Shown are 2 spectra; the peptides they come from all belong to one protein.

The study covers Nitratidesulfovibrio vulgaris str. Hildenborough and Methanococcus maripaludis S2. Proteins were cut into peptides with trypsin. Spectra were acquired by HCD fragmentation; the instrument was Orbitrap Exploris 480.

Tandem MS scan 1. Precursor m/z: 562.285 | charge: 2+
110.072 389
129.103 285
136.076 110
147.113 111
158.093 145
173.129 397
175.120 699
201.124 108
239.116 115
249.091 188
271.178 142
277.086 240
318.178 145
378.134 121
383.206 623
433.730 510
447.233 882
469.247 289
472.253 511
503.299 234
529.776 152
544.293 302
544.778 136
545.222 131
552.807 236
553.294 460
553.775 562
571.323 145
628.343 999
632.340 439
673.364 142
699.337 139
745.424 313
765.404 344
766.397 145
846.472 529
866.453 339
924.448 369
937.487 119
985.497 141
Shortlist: {"WATHGVPAER": 0.90}
Annotated peaks: 110.072 [imm. H], 158.093 [y1-NH3], 175.120 [y1], 239.116 [int TH], 383.206 [y7 2+], 433.730 [y8 2+], 469.247 [y9 2+], 472.253 [y4], 553.775 [parent-NH3 2+], 571.323 [y5], 628.343 [y6], 765.404 [y7], 866.453 [y8], 937.487 [y9]

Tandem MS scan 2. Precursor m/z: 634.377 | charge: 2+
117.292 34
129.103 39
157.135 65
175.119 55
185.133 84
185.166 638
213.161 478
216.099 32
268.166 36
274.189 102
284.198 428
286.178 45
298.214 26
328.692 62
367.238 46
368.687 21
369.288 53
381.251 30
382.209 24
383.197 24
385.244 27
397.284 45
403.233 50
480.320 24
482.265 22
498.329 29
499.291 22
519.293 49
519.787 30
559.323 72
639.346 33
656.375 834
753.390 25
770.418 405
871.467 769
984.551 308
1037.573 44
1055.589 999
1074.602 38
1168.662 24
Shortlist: {"VIALTNPGVEVR": 0.99}
Annotated peaks: 175.119 [y1], 185.166 [a2], 213.161 [b2], 216.099 [int TN], 268.166 [int ALT-H2O], 274.189 [y2], 284.198 [b3], 286.178 [int ALT], 298.214 [int IAL], 328.692 [y6 2+], 369.288 [a4], 383.197 [int PGVE], 397.284 [b4], 403.233 [y3], 480.320 [b5-H2O], 482.265 [int PGVEV], 498.329 [b5], 519.293 [y10-H2O 2+], 519.787 [y10-NH3 2+], 559.323 [y5], 639.346 [y6-NH3], 656.375 [y6], 753.390 [y7-NH3], 770.418 [y7], 871.467 [y8], 984.551 [y9], 1037.573 [y10-H2O], 1055.589 [y10]

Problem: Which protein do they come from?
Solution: Glutamine--fructose-6-phosphate aminotransferase [isomerizing] (glmS, Q726F2, Nitratidesulfovibrio vulgaris).

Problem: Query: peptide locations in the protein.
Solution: WATHGVPAER (75-84), VIALTNPGVEVR (545-556).

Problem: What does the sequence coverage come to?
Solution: 22 of 607 residues; coverage 4%.